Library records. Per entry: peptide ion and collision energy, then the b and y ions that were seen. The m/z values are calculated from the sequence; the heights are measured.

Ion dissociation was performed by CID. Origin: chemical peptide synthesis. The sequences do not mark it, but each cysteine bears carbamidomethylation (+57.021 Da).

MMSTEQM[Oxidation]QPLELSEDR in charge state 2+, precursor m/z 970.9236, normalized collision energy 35
290.146 5 y2
350.120 1 b3
419.188 8 y3
451.168 1 b4
506.221 51 y4
580.211 4 b5
617.293 1 y10(2+)
619.305 56 y5
681.322 6 y11(2+)
708.269 6 b6
745.843 1 y12(2+)
748.347 34 y6
796.367 11 y13(2+)
839.883 17 y14(2+)
855.305 10 b7
861.431 4 y7
905.403 5 y15(2+)
958.484 100 y8
983.363 11 b8
1080.416 1 b9
1086.543 38 y9
1193.500 14 b10
1233.578 24 y10
1322.542 22 b11
1361.637 24 y11
1435.627 23 b12
1490.679 7 y12
1522.659 5 b13
1591.727 3 y13
1651.701 3 b14
1678.759 3 y14
1766.728 3 b15
1809.799 1 y15

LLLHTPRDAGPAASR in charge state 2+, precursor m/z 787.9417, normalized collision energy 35
227.175 1 b2
262.151 1 y2
315.172 1 y7(2+)
333.188 1 y3
340.259 1 b3
372.685 1 y8(2+)
404.225 1 y4
416.264 1 b7(2+)
477.318 4 b4
499.262 3 y10(2+)
501.278 3 y5
509.296 1 b9(2+)
549.786 2 y11(2+)
558.299 6 y6
578.366 16 b5
586.333 2 b11(2+)
618.316 11 y12(2+)
629.337 100 y7
657.370 6 b13(2+)
674.858 10 y13(2+)
675.419 3 b6
744.363 20 y8
831.520 5 b7
900.465 1 y9
946.547 85 b8
997.517 6 y10
1017.584 4 b9
1074.605 5 b10
1098.565 2 y11
1171.658 1 b11
1235.624 1 y12
1242.695 2 b12
1313.732 3 b13
1348.708 1 y13
1400.765 4 b14

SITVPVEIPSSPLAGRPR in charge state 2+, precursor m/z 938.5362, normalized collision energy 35
272.172 3 y2
302.171 5 b3
401.239 3 b4
428.273 2 y3
485.294 5 y4
498.292 5 b5
519.296 15 y10(2+)
556.331 7 y5
575.838 57 y11(2+)
597.361 6 b6
640.359 7 y12(2+)
669.415 8 y6
726.403 7 b7
738.420 100 y14(2+)
766.468 31 y7
787.954 25 y15(2+)
802.954 9 b16(2+)
838.478 34 y16(2+)
839.487 11 b8
851.480 12 b17(2+)
853.500 25 y8
940.532 2 y9
1037.585 99 y10
1110.604 6 b11
1150.669 42 y11
1207.657 5 b12
1279.712 19 y12
1320.741 5 b13
1378.780 8 y13
1391.778 2 b14
1448.800 2 b15
1475.833 79 y14
1574.901 4 y15
1604.901 20 b16
1675.949 1 y16
1701.953 9 b17

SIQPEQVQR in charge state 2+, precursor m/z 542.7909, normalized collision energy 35
175.119 3 y1
201.123 11 b2
303.178 4 y2
329.182 31 b3
330.177 3 y5(2+)
378.704 1 y6(2+)
402.246 3 y3
442.733 43 y7(2+)
499.275 1 y8(2+)
530.305 1 y4
555.277 1 b5
659.347 1 y5
683.336 1 b6
756.400 100 y6
782.404 2 b7
884.458 9 y7
910.463 2 b8

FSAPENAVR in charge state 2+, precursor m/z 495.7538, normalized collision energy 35
175.119 5 y1
230.137 1 y4(2+)
235.108 12 b2
274.187 3 y2
306.145 6 b3
343.185 45 y6(2+)
345.224 2 y3
378.704 59 y7(2+)
403.198 1 b4
422.220 2 y8(2+)
459.267 7 y4
532.240 1 b5
588.310 5 y5
646.283 1 b6
685.363 100 y6
717.320 1 b7
756.400 31 y7
816.389 1 b8
843.432 5 y8